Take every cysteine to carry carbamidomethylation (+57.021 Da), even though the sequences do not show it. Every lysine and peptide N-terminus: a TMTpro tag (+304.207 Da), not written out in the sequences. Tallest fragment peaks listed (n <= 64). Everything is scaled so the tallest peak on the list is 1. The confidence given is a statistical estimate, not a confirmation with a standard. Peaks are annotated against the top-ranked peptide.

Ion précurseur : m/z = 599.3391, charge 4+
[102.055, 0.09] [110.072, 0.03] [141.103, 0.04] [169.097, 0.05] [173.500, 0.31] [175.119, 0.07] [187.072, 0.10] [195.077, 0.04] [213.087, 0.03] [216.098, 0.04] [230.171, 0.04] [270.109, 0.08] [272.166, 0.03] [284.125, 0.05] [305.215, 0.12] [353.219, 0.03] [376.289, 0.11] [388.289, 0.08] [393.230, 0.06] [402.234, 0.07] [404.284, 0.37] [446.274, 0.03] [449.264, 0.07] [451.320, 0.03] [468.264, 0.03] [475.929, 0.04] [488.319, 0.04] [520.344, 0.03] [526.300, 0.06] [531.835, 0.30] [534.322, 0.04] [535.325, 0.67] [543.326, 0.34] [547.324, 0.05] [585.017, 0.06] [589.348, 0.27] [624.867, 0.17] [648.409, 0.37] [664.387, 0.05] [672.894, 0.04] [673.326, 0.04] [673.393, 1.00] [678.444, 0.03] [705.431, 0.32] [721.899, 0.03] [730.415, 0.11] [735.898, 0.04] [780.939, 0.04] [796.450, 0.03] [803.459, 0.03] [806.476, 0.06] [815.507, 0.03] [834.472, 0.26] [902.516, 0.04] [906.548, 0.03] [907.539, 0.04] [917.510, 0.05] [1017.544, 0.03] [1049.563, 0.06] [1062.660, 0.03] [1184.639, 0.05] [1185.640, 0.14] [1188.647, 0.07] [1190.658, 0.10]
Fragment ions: 102.06 immonium E | 141.10 int(PA-CO) | 169.10 int(PA) | 175.12 y1 | 187.07 int(GE) | 216.10 int(TN) | 272.17 y5 2+ | 284.13 int(PAD) | 305.22 cleaved tag | 376.29 a1 | 393.23 y8 3+ | 404.28 b1 | 446.27 y4 | 449.26 y10 3+ | 488.32 y6 2+ | 520.34 int(SK) | 526.30 y5-NH3 | 531.84 y7 2+ | 535.33 b2 | 543.33 y5 | 589.35 y8 2+ | 624.87 y9 2+ | 648.41 b3 | 664.39 y10-H2O 2+ | 673.39 y10 2+ | 705.43 b4 | 721.90 y11-NH3 2+ | 730.42 y11 2+ | 780.94 y12 2+ | 803.46 int(PADSK) | 806.48 a5 | 834.47 b5 | 917.51 b6-H2O | 1049.56 b7 | 1062.66 y7
ID: VMLGETNPADSKPGTIR
Confidence: 0.99
Mods: only the fixed ones | Formula: C91[13C]14H178N24[15N]4O32S | Matched intensity: 77% | Bonds covered: 14 of 16 | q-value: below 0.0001

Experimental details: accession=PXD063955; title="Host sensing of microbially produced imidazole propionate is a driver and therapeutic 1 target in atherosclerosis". The specimen is from Mus musculus. Proteolysis was carried out with trypsin. The instrument in this experiment was Orbitrap Fusion; ions were fragmented by HCD.